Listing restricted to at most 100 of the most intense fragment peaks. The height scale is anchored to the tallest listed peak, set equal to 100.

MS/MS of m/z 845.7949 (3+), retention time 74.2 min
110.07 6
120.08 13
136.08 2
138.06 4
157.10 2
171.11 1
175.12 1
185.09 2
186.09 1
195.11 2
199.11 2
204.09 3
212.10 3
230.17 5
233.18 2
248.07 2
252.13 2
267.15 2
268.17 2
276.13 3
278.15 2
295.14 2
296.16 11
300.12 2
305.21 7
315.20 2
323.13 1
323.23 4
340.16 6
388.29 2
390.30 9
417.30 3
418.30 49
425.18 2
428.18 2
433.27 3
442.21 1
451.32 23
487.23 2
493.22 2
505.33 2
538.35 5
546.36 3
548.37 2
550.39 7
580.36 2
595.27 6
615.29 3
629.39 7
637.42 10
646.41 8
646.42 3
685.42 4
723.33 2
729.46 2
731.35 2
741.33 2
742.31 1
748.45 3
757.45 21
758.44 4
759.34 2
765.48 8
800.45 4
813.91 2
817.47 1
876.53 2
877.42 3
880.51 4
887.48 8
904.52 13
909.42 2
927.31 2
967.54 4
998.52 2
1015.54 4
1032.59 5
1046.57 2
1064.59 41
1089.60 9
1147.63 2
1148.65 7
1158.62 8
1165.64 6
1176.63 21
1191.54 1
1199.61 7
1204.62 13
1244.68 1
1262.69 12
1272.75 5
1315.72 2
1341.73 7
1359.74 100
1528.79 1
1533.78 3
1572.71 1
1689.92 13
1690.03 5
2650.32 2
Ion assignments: 451.32 y1+; 550.39 y2+; 637.42 y3+; 765.48 y4+; 880.51 y5+; 967.54 y6+; 1064.59 y7+; 1165.64 y8+; 1262.69 y9+; 1359.74 y10+; 418.30 b1+; 629.39 b3+; 757.45 b4+; 904.52 b5+; 1032.59 b6+; 1089.60 b7+; 1176.63 b8+; 748.45 y4-NH3+; 1046.57 y7-H2O+; 1147.63 y8-H2O+; 1244.68 y9-H2O+; 1341.73 y10-H2O+; 1015.54 b6-NH3+; 1158.62 b8-H2O+; 390.30 a1+; 729.46 a4+; 876.53 a5+; 1148.65 a8+; 157.10 int. SP-CO; 171.11 int. PT-CO; 185.09 int. SP; 186.09 int. QG; 195.11 int. PP; 199.11 int. PT; 212.10 int. PN; 276.13 int. QF; 278.15 int. PPT-H2O; 296.16 int. PPT; 300.12 int. PSD; 340.16 int. PNQ; 428.18 int. PSDQ; 487.23 int. PNQF; 595.27 int. PPTPSD; 615.29 int. PNQFQ; 120.08 Imm-F; 305.21 intact tag
Call: [+304.2071]-IPNQFQGSPPTPSDQSVK[+304.2071] 99%
Modified residues: a TMTpro tag on the N-terminus and a TMTpro tag on K18
Elemental formula: C100[13C]14H181N25[15N]4O35
Monoisotopic mass: 2534.3626 Da
Precursor error: +0.1 ppm
Neutral mass: 2534.363 Da
Order not fixed by the main ion series: P2-N3

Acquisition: In terms of species, the sample is from Rattus norvegicus. The sample: material: hippocampus; time: young adult (8 weeks old at start); tmt mix: ethanol gavage and water gavage rats; fraction: 7. The proteins were cleaved with trypsin. The peptides were measured on Q Exactive HF.